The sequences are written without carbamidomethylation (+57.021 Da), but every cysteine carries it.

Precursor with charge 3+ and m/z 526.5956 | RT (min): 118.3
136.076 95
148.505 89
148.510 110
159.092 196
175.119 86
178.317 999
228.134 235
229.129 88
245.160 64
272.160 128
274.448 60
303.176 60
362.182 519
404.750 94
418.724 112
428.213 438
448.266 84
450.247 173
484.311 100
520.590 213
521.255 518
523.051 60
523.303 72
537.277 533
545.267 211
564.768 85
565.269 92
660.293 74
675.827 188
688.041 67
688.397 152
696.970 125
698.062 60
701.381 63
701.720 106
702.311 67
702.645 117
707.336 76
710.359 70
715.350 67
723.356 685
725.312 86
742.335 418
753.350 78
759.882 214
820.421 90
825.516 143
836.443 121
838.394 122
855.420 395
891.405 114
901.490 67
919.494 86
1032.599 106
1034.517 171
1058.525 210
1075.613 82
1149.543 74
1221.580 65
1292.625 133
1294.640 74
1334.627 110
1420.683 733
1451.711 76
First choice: NLNADDVLWSFQR
Est. probability: 0.99
Could also be: none
Mods: none | Elemental formula: C70H104N20O22 | Calculated mass: 1576.7634 Da | Mass error: +1.0 ppm | Bond coverage: 10 of 12 | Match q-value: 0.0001 | Residues whose order the peaks leave open: N1-L2, N3-A4
Peak identities: y(1) 175.119, y(2) 303.176, y(3) 450.247, y(4) 537.277, y(5) 723.356, y(5)^2+ 362.182, y(6) 836.443, y(6)^2+ 418.724, y(11)^2+ 675.827, z(4) 521.255, z(5) 707.336, z(6) 820.421, z(7) 919.494, z(8) 1034.517, z(9) 1149.543, z(11) 1334.627, b(2) 228.134, b(7) 742.335, b(8) 855.420, c(2) 245.160, c(5) 545.267, c(6) 660.293, c(9) 1058.525, c(11) 1292.625, c(12) 1420.683, z(10)+1 1221.580, b(7)-17 725.312, b(8)-17 838.394, parent-18^3+ 520.590, imm(W) 159.092

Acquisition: Recorded for this sample: organism: Homo sapiens; method: Orbitrap Fusion Lumos, trypsin digest, EThcD. Digestion enzyme: trypsin. The method of fragmentation was EThcD.